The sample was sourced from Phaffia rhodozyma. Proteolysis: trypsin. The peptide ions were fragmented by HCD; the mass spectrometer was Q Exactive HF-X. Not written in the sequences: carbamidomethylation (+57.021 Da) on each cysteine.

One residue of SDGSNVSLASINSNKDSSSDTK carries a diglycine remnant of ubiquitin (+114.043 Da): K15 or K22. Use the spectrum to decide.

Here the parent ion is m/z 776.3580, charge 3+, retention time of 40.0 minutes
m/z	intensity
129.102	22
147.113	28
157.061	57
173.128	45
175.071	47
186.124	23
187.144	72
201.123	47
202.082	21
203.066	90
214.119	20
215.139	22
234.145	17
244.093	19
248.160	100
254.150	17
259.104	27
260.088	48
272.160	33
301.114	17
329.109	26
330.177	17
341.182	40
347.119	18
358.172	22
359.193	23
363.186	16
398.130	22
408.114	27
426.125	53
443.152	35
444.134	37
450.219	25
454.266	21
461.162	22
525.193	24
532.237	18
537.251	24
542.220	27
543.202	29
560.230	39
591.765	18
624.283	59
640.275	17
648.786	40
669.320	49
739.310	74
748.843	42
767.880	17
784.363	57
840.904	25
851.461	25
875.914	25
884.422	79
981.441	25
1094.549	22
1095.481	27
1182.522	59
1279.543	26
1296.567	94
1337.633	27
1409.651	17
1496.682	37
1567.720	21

y2 at 248.160, y6 at 624.283 and y7 at 739.310 will fit K15 but will not fit K22. So it is K15: SDGSNVSLASINSNK(gg)DSSSDTK.

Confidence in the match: very strong
Matched peaks: 129.102 (y1-H2O), 147.113 (y1), 173.128 (internal SL-CO), 175.071 (a2), 186.124 (internal NV-CO), 201.123 (internal SL), 202.082 (internal SN), 203.066 (b2), 214.119 (internal NV), 248.160 (y2), 254.150 (internal SLA-H2O), 259.104 (internal GSN), 260.088 (b3), 272.160 (internal SLA), 329.109 (b4-H2O), 330.177 (internal K(gg)D-CO), 347.119 (b4), 358.172 (internal K(gg)D), 359.193 (internal SLAS), 363.186 (y3), 443.152 (b5-H2O), 444.134 (b5-NH3), 450.219 (y4), 461.162 (b5), 532.237 (a6), 537.251 (y5), 542.220 (b6-H2O), 543.202 (b6-NH3), 560.230 (b6), 591.765 (y10 2+), 624.283 (y6), 640.275 (y11-NH3 2+), 648.786 (y11 2+), 739.310 (y7), 748.843 (y13 2+), 784.363 (y14 2+), 840.904 (y15 2+), 875.914 (y16-NH3 2+), 884.422 (y16 2+), 981.441 (y8), 1095.481 (y9), 1182.522 (y10), 1279.543 (y11-NH3), 1296.567 (y11), 1409.651 (y12), 1496.682 (y13), 1567.720 (y14)